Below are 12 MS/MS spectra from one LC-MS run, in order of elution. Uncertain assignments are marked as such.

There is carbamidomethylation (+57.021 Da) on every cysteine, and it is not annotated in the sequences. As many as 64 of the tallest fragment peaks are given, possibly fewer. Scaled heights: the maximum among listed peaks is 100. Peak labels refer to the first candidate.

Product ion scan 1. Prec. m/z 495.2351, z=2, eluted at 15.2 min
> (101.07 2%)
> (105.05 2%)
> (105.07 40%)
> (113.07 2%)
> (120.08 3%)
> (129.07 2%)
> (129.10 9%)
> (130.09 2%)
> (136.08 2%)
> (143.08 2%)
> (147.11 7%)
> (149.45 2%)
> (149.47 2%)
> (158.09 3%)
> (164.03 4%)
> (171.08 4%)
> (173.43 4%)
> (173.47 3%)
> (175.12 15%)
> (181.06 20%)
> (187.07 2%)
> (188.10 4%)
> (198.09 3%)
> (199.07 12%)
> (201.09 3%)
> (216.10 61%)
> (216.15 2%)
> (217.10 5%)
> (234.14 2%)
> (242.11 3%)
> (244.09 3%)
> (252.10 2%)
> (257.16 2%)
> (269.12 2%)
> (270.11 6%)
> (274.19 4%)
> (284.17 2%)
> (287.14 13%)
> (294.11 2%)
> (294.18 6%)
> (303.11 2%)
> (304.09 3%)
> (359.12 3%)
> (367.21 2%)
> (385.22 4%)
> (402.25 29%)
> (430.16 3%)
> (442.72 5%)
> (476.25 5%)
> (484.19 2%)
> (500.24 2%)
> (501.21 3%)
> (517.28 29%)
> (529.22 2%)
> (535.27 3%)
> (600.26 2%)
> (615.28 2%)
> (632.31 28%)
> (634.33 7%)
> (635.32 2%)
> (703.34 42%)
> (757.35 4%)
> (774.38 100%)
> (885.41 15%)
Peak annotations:
175.12 → y1
274.19 → y2
402.25 → y3
517.28 → y4
632.31 → y5
703.34 → y6
774.38 → y7
216.10 → b2
287.14 → b3
158.09 → y1-NH3
257.16 → y2-NH3
385.22 → y3-NH3
615.28 → y5-NH3
757.35 → y7-NH3
885.41 → y8-NH3
442.72 → y8-H2O(2+)
198.09 → b2-H2O
199.07 → b2-NH3
269.12 → b3-H2O
270.11 → b3-NH3
188.10 → a2
143.08 → int(AA)
187.07 → int(AD)
244.09 → int(DQ)
359.12 → int(DDQ)
430.16 → int(ADDQ)
101.07 → imm. Q
Best match: SQAADDQVR
Certainty: very strong
Calculated monoisotopic mass: 988.4574 Da
Explained intensity: 71%
Bonds covered: 7 of 8
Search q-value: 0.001
Termini: one end was not made by the enzyme

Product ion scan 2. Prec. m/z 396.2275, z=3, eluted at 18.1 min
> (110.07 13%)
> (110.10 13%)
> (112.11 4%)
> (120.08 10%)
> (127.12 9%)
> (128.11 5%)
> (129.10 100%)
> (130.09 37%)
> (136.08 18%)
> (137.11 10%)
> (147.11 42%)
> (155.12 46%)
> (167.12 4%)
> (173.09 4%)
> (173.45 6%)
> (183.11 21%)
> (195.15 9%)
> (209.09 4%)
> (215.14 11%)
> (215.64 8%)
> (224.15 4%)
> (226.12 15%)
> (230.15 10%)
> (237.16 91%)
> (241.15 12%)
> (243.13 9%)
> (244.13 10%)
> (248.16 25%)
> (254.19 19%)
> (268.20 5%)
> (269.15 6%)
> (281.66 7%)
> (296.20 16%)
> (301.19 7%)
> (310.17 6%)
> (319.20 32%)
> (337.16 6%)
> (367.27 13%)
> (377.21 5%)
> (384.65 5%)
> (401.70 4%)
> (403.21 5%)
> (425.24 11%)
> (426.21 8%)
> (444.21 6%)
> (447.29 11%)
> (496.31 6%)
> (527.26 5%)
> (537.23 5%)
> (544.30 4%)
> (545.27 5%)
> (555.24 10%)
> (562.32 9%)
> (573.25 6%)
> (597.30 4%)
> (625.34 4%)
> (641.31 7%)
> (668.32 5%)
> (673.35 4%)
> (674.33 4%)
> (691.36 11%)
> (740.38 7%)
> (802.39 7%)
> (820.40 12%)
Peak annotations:
147.11 → y1
248.16 → y2
319.20 → y3
447.29 → y4
224.15 → y4(2+)
562.32 → y5
281.66 → y5(2+)
691.36 → y6
820.40 → y7
254.19 → b2
367.27 → b3
496.31 → b4
625.34 → b5
740.38 → b6
129.10 → y1-H2O
130.09 → y1-NH3
230.15 → y2-H2O
301.19 → y3-H2O
215.64 → y4-NH3(2+)
544.30 → y5-H2O
673.35 → y6-H2O
674.33 → y6-NH3
802.39 → y7-H2O
401.70 → y7-H2O(2+)
237.16 → b2-NH3
173.09 → int(AT)
215.14 → int(IE-CO)
243.13 → int(IE)
244.13 → int(DK)
444.21 → int(EDKA)
Best match: (+26.02)-VKIEEDKATK
Certainty: strong
Calculated monoisotopic mass: 1185.6605 Da
Explained intensity: 62%
Bonds covered: 8 of 9
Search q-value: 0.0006

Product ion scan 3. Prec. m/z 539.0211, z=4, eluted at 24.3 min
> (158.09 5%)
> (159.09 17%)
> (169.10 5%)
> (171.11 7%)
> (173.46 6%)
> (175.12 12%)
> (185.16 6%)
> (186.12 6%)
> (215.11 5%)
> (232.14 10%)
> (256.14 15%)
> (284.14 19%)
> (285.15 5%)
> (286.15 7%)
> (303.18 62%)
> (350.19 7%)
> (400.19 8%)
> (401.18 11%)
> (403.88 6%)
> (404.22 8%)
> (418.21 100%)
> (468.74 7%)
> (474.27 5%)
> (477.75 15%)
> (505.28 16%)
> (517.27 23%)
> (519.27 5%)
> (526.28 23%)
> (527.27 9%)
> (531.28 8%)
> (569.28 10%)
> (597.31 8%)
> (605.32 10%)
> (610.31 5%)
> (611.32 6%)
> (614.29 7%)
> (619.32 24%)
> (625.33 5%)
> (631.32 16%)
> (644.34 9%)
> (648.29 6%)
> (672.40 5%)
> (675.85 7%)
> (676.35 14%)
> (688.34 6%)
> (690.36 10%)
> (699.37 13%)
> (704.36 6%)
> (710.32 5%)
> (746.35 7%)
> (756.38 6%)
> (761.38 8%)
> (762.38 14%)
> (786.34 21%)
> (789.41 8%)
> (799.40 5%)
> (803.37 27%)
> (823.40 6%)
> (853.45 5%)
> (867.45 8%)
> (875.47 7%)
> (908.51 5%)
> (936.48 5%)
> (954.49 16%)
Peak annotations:
175.12 → y1
232.14 → y2
303.18 → y3
418.21 → y4
517.27 → y5
631.32 → y6
746.35 → y7
803.37 → y8
699.37 → b6
350.19 → b6(2+)
954.49 → b9
477.75 → b9(2+)
526.28 → b10(2+)
619.32 → b11(2+)
158.09 → y1-NH3
215.11 → y2-NH3
401.18 → y4-NH3
614.29 → y6-NH3
786.34 → y8-NH3
936.48 → b9-H2O
468.74 → b9-H2O(2+)
610.31 → b11-H2O(2+)
171.11 → a2
169.10 → int(PA)
284.14 → int(PW)
159.09 → imm. W
Best match: TPKKEDPASPWLGDNVN(+0.98)AGR
Certainty: very strong
Calculated monoisotopic mass: 2152.0549 Da
Explained intensity: 62%
Bonds covered: 12 of 19
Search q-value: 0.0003

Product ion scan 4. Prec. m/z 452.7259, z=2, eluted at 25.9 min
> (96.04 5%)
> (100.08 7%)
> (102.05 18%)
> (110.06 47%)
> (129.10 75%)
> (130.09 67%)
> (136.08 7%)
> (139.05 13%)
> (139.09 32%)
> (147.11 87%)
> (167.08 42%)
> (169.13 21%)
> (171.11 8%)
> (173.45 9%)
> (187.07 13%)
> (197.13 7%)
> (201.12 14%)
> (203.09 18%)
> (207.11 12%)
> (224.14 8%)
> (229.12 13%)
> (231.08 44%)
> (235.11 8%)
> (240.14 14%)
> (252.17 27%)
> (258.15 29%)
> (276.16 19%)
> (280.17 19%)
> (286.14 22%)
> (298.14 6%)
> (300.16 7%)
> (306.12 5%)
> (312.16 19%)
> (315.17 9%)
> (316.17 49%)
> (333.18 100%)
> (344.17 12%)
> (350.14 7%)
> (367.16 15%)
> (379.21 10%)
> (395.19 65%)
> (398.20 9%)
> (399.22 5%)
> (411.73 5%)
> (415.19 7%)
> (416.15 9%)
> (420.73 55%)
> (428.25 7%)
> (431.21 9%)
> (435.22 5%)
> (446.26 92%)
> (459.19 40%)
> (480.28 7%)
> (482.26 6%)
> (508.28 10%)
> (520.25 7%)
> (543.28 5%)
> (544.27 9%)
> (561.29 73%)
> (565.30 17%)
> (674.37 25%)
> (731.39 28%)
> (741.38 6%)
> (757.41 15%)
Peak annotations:
147.11 → y1
276.16 → y2
333.18 → y3
446.26 → y4
561.29 → y5
674.37 → y6
731.39 → y7
231.08 → b2
344.17 → b3
459.19 → b4
129.10 → y1-H2O
130.09 → y1-NH3
258.15 → y2-H2O
315.17 → y3-H2O
428.25 → y4-H2O
543.28 → y5-H2O
167.08 → b2-CH4SO
280.17 → b3-CH4SO
395.19 → b4-CH4SO
508.28 → b5-CH4SO
565.30 → b6-CH4SO
203.09 → a2
316.17 → a3
420.73 → prec-CH4SO(2+)
171.11 → int(GL)
187.07 → int(GE)
201.12 → int(LD-CO)
229.12 → int(LD)
286.14 → int(GLD)
300.16 → int(IGE)
415.19 → int(DIGE)
102.05 → imm. E
Best match: (+26.02)-M(+15.99)GLDIGEK
Certainty: strong
Calculated monoisotopic mass: 903.4372 Da
Explained intensity: 75%
Bonds covered: 7 of 7
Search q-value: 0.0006

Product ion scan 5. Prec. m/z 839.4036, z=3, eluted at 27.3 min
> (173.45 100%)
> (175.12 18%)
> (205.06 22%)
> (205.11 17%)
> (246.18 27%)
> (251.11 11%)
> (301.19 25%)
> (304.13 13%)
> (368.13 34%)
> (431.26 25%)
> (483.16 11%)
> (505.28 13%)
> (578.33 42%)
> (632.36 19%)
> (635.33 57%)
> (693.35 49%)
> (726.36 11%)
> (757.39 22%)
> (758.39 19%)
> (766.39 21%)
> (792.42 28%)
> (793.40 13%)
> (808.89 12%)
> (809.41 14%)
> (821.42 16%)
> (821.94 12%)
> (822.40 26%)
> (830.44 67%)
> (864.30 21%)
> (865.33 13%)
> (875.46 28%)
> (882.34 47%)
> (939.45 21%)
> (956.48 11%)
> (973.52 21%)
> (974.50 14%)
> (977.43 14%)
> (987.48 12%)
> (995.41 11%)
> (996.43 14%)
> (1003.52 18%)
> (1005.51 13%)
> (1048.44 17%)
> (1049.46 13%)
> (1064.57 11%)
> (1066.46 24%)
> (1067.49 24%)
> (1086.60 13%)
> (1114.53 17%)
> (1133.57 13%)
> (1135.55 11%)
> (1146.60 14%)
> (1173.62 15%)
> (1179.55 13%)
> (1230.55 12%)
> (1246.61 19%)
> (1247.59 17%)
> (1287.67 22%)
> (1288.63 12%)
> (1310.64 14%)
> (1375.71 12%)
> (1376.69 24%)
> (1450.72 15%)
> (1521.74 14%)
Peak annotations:
246.18 → y2
632.36 → y5
973.52 → y8
1086.60 → y9
1173.62 → y10
1287.67 → y11
1450.72 → y12
882.34 → b9
995.41 → b10
1066.46 → b11
956.48 → y8-NH3
578.33 → y10-H2O(2+)
635.33 → y11-H2O(2+)
809.41 → y14-NH3(2+)
864.30 → b9-H2O
977.43 → b10-H2O
1048.44 → b11-H2O
Best match: (+43.01)-AHGSGENGEIAYNSLNNIKEEVK
Certainty: very weak

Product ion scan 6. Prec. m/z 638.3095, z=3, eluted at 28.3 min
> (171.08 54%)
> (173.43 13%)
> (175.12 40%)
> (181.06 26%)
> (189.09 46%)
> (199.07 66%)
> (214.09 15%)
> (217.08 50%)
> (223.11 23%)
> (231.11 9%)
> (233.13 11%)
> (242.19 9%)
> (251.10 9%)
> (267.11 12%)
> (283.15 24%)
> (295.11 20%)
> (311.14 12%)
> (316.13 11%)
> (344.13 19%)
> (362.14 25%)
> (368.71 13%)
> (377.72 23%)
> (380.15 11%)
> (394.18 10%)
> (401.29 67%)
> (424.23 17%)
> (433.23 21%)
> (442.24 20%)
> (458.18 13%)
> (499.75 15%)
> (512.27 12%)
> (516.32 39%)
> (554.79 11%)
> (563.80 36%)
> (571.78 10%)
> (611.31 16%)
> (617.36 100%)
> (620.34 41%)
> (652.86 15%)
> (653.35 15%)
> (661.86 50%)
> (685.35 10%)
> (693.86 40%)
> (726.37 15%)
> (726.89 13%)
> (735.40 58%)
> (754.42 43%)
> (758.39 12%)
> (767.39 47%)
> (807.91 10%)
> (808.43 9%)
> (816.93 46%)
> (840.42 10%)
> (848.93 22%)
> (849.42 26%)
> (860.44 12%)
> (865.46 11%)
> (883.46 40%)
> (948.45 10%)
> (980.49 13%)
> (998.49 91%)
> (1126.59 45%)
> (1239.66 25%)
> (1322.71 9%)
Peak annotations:
175.12 → y1
401.29 → y3
516.32 → y4
617.36 → y5
754.42 → y6
377.72 → y6(2+)
883.46 → y7
442.24 → y7(2+)
998.49 → y8
499.75 → y8(2+)
1126.59 → y9
563.80 → y9(2+)
1239.66 → y10
620.34 → y10(2+)
693.86 → y11(2+)
767.39 → y12(2+)
848.93 → y13(2+)
217.08 → b2
380.15 → b3
368.71 → y6-H2O(2+)
865.46 → y7-H2O
433.23 → y7-H2O(2+)
980.49 → y8-H2O
1322.71 → y11-CH4SO
661.86 → y11-CH4SO(2+)
685.35 → y11-NH3(2+)
735.40 → y12-CH4SO(2+)
758.39 → y12-H2O(2+)
816.93 → y13-CH4SO(2+)
840.42 → y13-NH3(2+)
199.07 → b2-H2O
362.14 → b3-H2O
189.09 → a2
223.11 → int(SY-CO)
242.19 → int(LK)
251.10 → int(SY)
267.11 → int(EH)
283.15 → int(YF-CO)
295.11 → int(FM(+15.99))
311.14 → int(YF)
458.18 → int(YFM(+15.99))
849.42 → y13(2+)+i
Best match: (+42.01)-SSYFM(+15.99)LKDEHTDLLR
Certainty: strong
Calculated monoisotopic mass: 1911.9037 Da
Explained intensity: 80%
Bonds covered: 12 of 14
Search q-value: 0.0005

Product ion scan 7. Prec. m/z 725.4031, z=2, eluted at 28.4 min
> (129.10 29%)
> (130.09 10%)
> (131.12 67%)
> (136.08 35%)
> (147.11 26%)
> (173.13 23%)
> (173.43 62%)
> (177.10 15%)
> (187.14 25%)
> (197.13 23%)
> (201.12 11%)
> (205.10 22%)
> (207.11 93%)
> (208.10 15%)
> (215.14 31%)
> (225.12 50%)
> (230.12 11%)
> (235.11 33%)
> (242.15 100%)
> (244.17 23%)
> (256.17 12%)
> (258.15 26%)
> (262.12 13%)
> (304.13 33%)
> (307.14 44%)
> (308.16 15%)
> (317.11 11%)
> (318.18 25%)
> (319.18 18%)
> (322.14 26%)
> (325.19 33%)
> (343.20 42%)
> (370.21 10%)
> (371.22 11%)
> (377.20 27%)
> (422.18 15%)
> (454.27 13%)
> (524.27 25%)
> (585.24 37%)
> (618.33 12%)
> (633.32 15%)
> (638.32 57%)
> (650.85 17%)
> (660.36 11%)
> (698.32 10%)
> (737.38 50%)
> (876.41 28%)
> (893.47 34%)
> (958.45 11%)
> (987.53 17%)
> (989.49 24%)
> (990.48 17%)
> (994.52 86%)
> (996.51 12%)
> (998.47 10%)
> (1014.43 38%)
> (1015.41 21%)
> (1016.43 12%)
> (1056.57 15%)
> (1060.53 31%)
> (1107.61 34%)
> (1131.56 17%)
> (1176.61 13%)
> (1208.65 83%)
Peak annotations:
147.11 → y1
377.20 → y3
524.27 → y4
638.32 → y5
737.38 → y6
893.47 → y7
994.52 → y8
1107.61 → y9
1208.65 → y10
242.15 → b2
343.20 → b3
129.10 → y1-H2O
130.09 → y1-NH3
258.15 → y2-H2O
225.12 → b2-NH3
325.19 → b3-H2O
1056.57 → b9-NH3
370.21 → int(K(+27.99)VN)
Best match: LQTLTK(+27.99)VNFTEK
Certainty: strong
Calculated monoisotopic mass: 1448.7875 Da
Explained intensity: 41%
Bonds covered: 9 of 11
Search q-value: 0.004

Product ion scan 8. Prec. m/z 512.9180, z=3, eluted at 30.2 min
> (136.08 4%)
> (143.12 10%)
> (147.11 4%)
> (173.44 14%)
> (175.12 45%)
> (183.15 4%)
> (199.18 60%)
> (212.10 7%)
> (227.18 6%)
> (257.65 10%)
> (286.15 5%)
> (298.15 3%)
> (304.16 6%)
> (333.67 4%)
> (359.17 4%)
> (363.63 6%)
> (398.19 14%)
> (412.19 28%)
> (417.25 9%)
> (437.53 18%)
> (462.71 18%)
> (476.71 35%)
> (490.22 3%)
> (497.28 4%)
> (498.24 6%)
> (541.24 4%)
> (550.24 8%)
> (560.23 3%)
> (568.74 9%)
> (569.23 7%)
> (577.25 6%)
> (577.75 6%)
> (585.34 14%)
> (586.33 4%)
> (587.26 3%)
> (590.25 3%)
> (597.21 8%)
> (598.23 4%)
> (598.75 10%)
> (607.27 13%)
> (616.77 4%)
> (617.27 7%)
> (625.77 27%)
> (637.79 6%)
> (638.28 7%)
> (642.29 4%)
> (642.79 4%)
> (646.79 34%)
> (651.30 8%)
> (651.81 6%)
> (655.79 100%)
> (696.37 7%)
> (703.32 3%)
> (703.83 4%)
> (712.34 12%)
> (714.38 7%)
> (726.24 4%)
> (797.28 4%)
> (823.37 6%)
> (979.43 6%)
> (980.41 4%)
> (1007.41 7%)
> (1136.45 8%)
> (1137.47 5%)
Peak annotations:
175.12 → y1
304.16 → y2
417.25 → y3
257.65 → y4(2+)
714.38 → y6
476.71 → y8(2+)
550.24 → y9(2+)
607.27 → y10(2+)
655.79 → y11(2+)
437.53 → y11(3+)
712.34 → y12(2+)
227.18 → b2
585.34 → b5
823.37 → b7
286.15 → y2-H2O
497.28 → y4-NH3
696.37 → y6-H2O
541.24 → y9-H2O(2+)
598.75 → y10-NH3(2+)
646.79 → y11-H2O(2+)
703.32 → y12-H2O(2+)
199.18 → a2
212.10 → int(PN)
359.17 → int(PNF)
726.24 → int(PNFAE(+37.95)E)
Best match: IIPNFAEEAPIER with a calcium ion in place of two protons (+37.947 Da) (unlocalised)
Certainty: strong

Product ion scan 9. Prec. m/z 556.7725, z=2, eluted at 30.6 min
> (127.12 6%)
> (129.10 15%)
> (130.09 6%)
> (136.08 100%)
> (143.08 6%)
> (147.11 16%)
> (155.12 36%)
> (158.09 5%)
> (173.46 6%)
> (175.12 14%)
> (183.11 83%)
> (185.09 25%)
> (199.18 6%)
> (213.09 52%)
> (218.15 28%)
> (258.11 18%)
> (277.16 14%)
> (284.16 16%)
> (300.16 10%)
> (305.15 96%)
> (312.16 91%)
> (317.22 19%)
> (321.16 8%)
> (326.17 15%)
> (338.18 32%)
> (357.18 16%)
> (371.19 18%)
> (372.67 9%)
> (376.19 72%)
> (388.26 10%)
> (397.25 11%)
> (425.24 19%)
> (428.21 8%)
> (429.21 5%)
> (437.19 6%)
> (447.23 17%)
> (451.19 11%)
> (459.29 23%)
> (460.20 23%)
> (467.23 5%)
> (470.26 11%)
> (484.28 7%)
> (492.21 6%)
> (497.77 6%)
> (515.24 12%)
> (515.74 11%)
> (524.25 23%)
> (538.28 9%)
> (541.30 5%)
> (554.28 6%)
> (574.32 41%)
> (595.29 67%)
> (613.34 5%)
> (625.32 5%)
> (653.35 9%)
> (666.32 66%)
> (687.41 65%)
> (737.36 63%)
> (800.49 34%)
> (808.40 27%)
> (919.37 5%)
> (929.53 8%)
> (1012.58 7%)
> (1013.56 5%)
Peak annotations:
175.12 → y1
338.18 → y2
467.23 → y3
595.29 → y5
666.32 → y6
737.36 → y7
808.40 → y8
305.15 → b2
376.19 → b3
447.23 → b4
158.09 → y1-NH3
321.16 → y2-NH3
429.21 → b4-H2O
277.16 → a2
143.08 → int(AA)
258.11 → int(GAE)
136.08 → imm. Y
Best match: (+27.99)-LYAAAGAEYR
Certainty: strong
Calculated monoisotopic mass: 1111.5298 Da
Explained intensity: 42%
Bonds covered: 7 of 9
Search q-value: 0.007

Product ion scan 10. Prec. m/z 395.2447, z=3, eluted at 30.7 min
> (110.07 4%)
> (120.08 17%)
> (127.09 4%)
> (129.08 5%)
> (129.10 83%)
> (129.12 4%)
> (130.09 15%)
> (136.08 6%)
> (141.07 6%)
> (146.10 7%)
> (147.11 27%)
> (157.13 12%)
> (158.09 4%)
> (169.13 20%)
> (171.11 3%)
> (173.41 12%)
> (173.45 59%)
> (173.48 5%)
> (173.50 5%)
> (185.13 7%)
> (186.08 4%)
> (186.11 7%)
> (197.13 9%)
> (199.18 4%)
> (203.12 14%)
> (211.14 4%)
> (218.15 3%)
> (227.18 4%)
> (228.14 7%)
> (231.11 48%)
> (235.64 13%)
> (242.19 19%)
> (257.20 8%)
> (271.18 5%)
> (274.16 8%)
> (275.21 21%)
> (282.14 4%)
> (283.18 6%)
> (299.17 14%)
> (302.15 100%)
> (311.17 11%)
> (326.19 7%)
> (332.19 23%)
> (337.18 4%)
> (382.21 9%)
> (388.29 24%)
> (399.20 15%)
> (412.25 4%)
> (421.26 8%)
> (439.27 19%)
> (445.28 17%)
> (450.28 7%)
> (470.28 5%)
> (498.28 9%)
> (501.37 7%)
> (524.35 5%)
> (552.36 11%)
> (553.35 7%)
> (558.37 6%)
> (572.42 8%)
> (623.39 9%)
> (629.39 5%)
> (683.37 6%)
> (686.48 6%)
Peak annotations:
147.11 → y1
275.21 → y2
388.29 → y3
501.37 → y4
572.42 → y5
231.11 → b2
302.15 → b3
399.20 → b4
498.28 → b5
129.10 → y1-H2O
130.09 → y1-NH3
257.20 → y2-H2O
146.10 → a1
203.12 → a2
274.16 → a3
470.28 → a5
299.17 → int(NAI)
311.17 → int(PVN)
382.21 → int(APVN)
412.25 → int(NAIL)
120.08 → imm. F
Best match: (+26.02)-FGAPVNAILKK
Certainty: strong
Calculated monoisotopic mass: 1182.7125 Da
Explained intensity: 54%
Bonds covered: 9 of 10
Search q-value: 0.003

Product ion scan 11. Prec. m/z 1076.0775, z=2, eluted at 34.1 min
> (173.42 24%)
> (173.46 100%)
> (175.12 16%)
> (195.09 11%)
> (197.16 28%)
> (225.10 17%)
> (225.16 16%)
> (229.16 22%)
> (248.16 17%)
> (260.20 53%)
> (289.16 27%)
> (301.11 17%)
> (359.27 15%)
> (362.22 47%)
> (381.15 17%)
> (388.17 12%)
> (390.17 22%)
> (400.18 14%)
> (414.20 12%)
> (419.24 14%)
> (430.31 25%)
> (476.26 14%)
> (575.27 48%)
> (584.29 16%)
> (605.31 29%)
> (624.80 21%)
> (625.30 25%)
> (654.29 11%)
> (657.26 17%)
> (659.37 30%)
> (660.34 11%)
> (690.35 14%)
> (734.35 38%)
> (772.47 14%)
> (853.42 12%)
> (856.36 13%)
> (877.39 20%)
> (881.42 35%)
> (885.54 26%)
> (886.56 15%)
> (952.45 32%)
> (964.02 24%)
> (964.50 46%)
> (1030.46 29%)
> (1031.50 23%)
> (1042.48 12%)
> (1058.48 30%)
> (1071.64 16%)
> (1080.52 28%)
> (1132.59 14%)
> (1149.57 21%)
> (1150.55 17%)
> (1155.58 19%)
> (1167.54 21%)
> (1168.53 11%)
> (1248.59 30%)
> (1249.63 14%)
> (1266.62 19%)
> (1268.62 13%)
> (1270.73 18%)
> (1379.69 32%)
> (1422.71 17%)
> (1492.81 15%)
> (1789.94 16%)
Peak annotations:
260.20 → y2
359.27 → y3
430.31 → y4
659.37 → y6
772.47 → y7
885.54 → y8
1071.64 → y10
1270.73 → y12
1789.94 → y17
225.16 → b2
362.22 → b3
419.24 → b4
476.26 → b5
605.31 → b6
734.35 → b7
881.42 → b8
952.45 → b9
1080.52 → b10
1167.54 → b11
1266.62 → b12
1379.69 → b13
690.35 → b13(2+)
1492.81 → b14
575.27 → b11-H2O(2+)
1248.59 → b12-H2O
624.80 → b12-H2O(2+)
625.30 → b12-NH3(2+)
197.16 → a2
301.11 → int(NDA)
381.15 → int(HGGE)
400.18 → int(NDAV)
414.20 → int(INDA)
Best match: (+26.02)-VVHGGEEFAQSVLINDAVLK
Certainty: strong
Calculated monoisotopic mass: 2150.1372 Da
Explained intensity: 54%
Bonds covered: 16 of 19
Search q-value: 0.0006

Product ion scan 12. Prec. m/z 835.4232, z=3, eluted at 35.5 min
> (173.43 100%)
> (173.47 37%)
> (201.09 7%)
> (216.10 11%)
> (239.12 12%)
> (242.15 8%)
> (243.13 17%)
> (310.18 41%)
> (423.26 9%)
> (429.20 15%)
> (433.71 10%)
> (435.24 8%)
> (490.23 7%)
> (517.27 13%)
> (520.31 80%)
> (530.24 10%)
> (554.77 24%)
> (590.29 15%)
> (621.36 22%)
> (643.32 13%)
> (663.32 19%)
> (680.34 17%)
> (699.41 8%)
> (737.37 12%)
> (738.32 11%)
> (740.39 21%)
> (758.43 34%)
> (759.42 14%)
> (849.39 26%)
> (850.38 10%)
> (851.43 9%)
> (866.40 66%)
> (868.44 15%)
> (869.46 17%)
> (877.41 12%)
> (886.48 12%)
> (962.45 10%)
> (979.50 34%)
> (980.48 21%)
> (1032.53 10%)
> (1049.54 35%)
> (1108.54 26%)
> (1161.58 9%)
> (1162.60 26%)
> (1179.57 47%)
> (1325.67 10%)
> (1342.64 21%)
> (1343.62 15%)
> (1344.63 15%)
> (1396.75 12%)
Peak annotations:
310.18 → y2
423.26 → y3
520.31 → y4
621.36 → y5
758.43 → y6
886.48 → y7
1049.54 → y8
1325.67 → y10
1396.75 → y11
242.15 → b2
517.27 → b4
680.34 → b5
737.37 → b6
866.40 → b7
433.71 → b7(2+)
979.50 → b8
1108.54 → b9
554.77 → b9(2+)
1179.57 → b10
590.29 → b10(2+)
1342.64 → b11
869.46 → y7-NH3
435.24 → y7-NH3(2+)
1032.53 → y8-NH3
663.32 → b5-NH3
849.39 → b7-NH3
962.45 → b8-NH3
201.09 → int(EA)
216.10 → int(SQ)
239.12 → int(HT)
243.13 → int(EI)
429.20 → int(GEIE)
530.24 → int(YQHT)
Best match: (+26.02)-KSQFYGEIEAYLYQHTPLYK
Certainty: moderate

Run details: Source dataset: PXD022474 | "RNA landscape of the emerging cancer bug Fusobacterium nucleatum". Sample origin: Fusobacterium nucleatum subsp. nucleatum ATCC 23726. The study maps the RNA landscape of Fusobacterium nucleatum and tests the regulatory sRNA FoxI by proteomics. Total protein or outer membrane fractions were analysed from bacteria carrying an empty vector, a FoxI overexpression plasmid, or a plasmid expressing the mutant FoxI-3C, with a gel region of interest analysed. Sample details: strain: ATCC 23726. Proteins were subjected to digestion with trypsin. Note that the data were acquired on Orbitrap Fusion with HCD fragmentation.